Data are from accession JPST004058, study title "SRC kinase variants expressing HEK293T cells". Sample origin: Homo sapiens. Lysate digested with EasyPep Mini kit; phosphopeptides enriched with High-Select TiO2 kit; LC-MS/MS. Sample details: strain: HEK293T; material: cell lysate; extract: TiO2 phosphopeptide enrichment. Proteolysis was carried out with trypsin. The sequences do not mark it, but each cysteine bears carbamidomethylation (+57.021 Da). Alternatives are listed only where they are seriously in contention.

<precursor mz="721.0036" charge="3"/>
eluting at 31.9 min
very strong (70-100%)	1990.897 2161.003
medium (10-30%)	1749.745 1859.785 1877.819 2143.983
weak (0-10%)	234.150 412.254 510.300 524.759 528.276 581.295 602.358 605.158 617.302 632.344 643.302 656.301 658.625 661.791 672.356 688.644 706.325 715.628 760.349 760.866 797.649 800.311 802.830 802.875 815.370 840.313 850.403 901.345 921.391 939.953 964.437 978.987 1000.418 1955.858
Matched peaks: y6 at 800.311 | y7 at 901.345 | y8 at 1000.418 | y11++ at 656.301 | y13++ at 760.349 | y15 at 1749.745 | y16 at 1877.819 | y17 at 1990.897 | b4 at 412.254 | b8 at 850.403 | b10++ at 524.759 | b11++ at 581.295 | b14++ at 802.875 | b17++ at 964.437 | y16-H2O at 1859.785 | b13-H2O++ at 672.356 | precursor at 2161.003
What it could be:
* GLLQDDAHPTLVTY[+79.9663]ADHSK - almost certain, 98%
Modified residues: phosphorylation on Y14
Monoisotopic mass: 2159.9889 Da
Precursor mass error: +0.0 ppm
Matched intensity: 80%
Taxon: Homo sapiens
Precursor neutral mass: 2159.989 Da
Residues the ladder does not order: G1-L2, A7-H8, P9-T10, A15-H17, S18-K19